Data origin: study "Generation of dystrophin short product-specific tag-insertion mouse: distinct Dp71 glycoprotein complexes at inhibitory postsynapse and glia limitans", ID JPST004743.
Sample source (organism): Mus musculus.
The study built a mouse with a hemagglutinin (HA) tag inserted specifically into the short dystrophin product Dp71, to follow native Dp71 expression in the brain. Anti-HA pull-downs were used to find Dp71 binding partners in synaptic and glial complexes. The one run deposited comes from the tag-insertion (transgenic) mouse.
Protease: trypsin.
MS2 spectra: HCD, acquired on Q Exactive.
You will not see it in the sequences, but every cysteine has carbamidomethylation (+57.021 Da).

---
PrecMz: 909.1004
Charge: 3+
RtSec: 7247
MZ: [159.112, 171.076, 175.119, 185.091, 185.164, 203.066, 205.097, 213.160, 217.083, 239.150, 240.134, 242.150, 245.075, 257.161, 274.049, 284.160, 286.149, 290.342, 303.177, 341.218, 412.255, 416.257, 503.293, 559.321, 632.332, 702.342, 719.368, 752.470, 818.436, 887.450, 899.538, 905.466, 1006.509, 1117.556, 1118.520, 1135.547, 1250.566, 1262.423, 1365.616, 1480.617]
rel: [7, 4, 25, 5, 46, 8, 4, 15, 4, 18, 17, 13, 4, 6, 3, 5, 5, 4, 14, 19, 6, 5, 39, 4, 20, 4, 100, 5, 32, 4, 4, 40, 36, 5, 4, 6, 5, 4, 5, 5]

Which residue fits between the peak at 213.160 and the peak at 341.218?
The gap is 128.058, which matches glutamine (Q), residue mass 128.059.

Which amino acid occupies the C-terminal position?
Arginine, written R.

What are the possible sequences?
VLQKPSVFGSDSDDDETSVSESLQR (0.99)

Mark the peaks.
175.119	y1+
185.091	internal PS
185.164	a2+
203.066	internal SD
205.097	internal FG
213.160	b2+
217.083	internal SE
242.150	internal LQ
245.075	internal DE
257.161	internal QK
284.160	internal PSV
286.149	y2-NH3+
303.177	y2+
341.218	b3+
412.255	internal KPSV
416.257	y3+
503.293	y4+
632.332	y5+
702.342	y6-NH3+
719.368	y6+
752.470	b7+
818.436	y7+
887.450	y8-H2O+
899.538	b8+
905.466	y8+
1006.509	y9+
1117.556	y10-H2O+
1118.520	y10-NH3+
1135.547	y10+
1250.566	y11+
1365.616	y12+
1480.617	y13+

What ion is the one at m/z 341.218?
The signal at m/z 341.218 is annotated b3+: the first 3 residues (VLQ), charge 1+.